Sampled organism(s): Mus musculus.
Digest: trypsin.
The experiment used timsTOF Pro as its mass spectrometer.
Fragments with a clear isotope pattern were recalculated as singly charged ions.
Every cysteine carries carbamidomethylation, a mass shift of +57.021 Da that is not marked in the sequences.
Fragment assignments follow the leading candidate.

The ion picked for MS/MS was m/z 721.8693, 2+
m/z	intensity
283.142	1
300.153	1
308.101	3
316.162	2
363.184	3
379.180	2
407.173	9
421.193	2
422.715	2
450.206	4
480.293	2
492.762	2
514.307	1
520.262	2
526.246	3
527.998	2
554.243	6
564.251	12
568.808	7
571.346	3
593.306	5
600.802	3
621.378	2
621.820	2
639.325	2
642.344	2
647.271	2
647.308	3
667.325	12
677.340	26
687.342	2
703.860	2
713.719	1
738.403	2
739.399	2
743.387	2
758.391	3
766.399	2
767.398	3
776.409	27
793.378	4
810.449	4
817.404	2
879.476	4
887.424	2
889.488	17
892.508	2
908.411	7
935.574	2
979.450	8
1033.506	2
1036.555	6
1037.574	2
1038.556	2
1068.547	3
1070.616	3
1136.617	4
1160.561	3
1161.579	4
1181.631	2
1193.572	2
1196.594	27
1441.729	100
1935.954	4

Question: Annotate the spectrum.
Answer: 363.184 is y3+ +MGR, 450.206 is y4+ +S, 564.251 is y5+ +N, 677.340 is y6+ +I, 776.409 is y7+ +V, 889.488 is y8+ +L, 1036.555 is y9+ +F, 1196.594 is y10+ +C, 407.173 is b3+ +FVC, 554.243 is b4+ +F, 667.325 is b5+ +L, 766.399 is b6+ +V, 879.476 is b7+ +I, 758.391 is y7-H2O+, 639.325 is y11-H2O++, 1193.572 is b10-H2O+, 379.180 is a3+, 526.246 is a4+, 738.403 is a6+

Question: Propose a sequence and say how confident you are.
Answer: FVCFLVINSMGR
Reliability: 0.99
Other possibilities: n/a

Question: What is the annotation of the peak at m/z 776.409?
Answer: The m/z 776.409 peak is y7+, meaning the last 7 residues (VINSMGR), charge 1+.

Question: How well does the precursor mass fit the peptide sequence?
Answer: The theoretical m/z is 721.8678, which gives an error of +2.1 ppm.

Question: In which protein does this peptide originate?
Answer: Solute carrier family 22 member 6 (Slc22a6, Q8VC69), residues 377 to 388.

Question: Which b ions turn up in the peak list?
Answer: b3, b4, b5, b6 and b7.